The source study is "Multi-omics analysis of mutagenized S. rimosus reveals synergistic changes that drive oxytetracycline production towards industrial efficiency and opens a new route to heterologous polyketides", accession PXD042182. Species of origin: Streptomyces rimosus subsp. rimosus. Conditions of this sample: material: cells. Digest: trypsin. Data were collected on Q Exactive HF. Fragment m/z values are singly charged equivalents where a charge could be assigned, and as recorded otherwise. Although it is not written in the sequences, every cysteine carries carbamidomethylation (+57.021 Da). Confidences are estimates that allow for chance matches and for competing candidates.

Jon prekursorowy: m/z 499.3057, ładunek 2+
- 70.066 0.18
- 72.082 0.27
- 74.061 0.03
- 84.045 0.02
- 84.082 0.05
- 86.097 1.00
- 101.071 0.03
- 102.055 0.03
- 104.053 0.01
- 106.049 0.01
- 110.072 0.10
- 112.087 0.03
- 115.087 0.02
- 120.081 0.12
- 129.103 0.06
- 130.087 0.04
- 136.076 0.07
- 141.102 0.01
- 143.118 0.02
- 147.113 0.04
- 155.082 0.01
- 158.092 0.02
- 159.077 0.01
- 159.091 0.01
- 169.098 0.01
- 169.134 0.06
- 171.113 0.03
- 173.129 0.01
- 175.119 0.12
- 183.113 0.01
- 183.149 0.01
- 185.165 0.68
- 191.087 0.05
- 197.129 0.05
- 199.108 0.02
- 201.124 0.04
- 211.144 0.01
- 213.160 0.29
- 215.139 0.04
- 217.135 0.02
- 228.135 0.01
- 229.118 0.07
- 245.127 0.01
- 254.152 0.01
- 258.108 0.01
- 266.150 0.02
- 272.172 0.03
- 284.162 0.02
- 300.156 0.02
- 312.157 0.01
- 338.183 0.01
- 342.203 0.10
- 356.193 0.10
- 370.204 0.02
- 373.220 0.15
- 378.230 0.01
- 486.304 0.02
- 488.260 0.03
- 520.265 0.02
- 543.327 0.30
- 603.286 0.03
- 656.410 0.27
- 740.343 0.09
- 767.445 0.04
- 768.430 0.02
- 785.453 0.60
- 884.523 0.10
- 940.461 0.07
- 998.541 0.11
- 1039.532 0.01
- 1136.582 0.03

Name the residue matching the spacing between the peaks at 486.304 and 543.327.
The interval measures 57.023 and matches glycine (G), residue mass 57.021.

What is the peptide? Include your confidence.
IVELGLPTR (0.99)

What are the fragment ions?
y1	175.119
y3	373.220
y4	486.304
y5	543.327
y6	656.410
y7	785.453
y8	884.523
b2	213.160
b3	342.203
y1-NH3	158.092
y3-NH3	356.193
y7-H2O	767.445
y7-NH3	768.430
a2	185.165
internal LG-CO	143.118
internal LG	171.113
internal LP-CO	183.149
internal PT	199.108
internal VE-CO	201.124
internal LP	211.144
internal VE	229.118
internal ELG	300.156
immonium P	70.066
immonium V	72.082
immonium T	74.061
immonium E-H2O	84.045
immonium L/I	86.097
immonium E	102.055
immonium R-NH3	112.087

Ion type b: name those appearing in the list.
b2 and b3.

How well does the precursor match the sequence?
Error in ppm: +0.1 (calculated m/z 499.3057).